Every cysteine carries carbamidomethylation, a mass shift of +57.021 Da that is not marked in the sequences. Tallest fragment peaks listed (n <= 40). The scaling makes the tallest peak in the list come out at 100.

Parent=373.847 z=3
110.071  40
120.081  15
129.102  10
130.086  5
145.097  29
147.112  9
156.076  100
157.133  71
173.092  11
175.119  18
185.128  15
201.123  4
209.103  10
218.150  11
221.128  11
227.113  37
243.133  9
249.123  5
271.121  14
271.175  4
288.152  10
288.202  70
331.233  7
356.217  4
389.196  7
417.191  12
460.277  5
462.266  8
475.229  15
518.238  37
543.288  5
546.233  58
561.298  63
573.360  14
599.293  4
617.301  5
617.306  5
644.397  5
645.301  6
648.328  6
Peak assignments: y(1) (156.08), y(2) (227.11), y(4) (475.23), b(3) (417.19), b(4) (546.23), b(5) (645.30), y(2)-H2O (209.10), b(2)-NH3 (271.12), a(3) (389.20), a(4) (518.24), a(5) (617.31), internal VT (201.12), internal TF-CO (221.13), internal TF (249.12), imm. H (110.07), imm. F (120.08)
Call: MREEVTFAH
Probability correct: 99%
PTMs: none; Monoisotopic mass: 1118.5179 Da; Cleavages seen: 5 of 8; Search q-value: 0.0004; Observed mass: 1118.519 Da; Peptide ends: one end was not made by the enzyme; Residues whose order the peaks leave open: M1-E3, T6-F7

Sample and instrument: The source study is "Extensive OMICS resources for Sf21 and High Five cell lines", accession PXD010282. Species in the dataset: Spodoptera frugiperda and Trichoplusia ni. Sample details: strain: Sf21; material: cells; extract: tryptic peptides, high pH reversed-phase prefractionated; method: MaxQuant Andromeda peak list, HCD FTMS. Proteins were cut into peptides with trypsin. Note that fragments of known charge are reported as if singly charged.